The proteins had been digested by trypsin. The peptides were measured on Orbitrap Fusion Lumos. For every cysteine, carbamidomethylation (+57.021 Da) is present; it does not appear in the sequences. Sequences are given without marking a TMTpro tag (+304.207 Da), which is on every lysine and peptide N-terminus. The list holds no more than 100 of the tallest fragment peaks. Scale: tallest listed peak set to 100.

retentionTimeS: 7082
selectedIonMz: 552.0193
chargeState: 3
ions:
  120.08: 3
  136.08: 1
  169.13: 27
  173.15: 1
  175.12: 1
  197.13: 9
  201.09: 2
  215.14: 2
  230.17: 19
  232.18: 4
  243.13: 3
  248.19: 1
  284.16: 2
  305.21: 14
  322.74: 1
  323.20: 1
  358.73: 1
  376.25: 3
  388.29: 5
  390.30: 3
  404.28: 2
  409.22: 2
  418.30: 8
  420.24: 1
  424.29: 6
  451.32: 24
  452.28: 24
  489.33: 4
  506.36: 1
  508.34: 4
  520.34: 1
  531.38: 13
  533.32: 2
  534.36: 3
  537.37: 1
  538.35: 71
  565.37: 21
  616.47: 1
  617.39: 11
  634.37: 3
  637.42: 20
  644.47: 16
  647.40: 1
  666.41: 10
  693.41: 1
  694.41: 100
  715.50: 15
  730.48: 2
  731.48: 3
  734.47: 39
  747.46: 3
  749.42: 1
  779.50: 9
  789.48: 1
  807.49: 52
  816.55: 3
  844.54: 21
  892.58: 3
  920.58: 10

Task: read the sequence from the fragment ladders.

Precursor neutral mass is 1653.036 Da (m/z 552.0193, charge state 3+).

Reading from the C-terminal end, the y series starts at water plus a proton (19.018):
y1 451.32: +432.30 = K(+304.21)
y2 538.35: +87.03 = S
y3 637.42: +99.07 = V
y4 734.47: +97.05 = P
Remaining mass between the last y ion and MH+: 919.57 = residues left unassigned

From a start of one proton (1.007), the b ions read from the N-terminal end:
b1 452.28: +451.27 = F with the terminal +304.21
b2 565.37: +113.09 = L/I
b3 694.41: +129.04 = E
b4 807.49: +113.08 = L/I
b5 920.58: +113.09 = L/I

This spectrum was matched to FLELLPVSK, which has a computed mass of 1653.036 Da. These steps cannot tell L from I.

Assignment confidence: very strong, 99%
Ions assigned:
y1 451.32
y2 538.35
y3 637.42
y4 734.47
b1 452.28
b2 565.37
b3 694.41
b4 807.49
b5 920.58
y2-H2O 520.34
y4-H2O 2+ 358.73
b4-H2O 789.48
a2 537.37
a3 666.41
a4 779.50
a5 892.58
internal PV-CO 169.13
internal PV 197.13
internal LE-CO 215.14
internal LE 243.13
internal PVS 284.16
F immonium 120.08
intact tag 305.21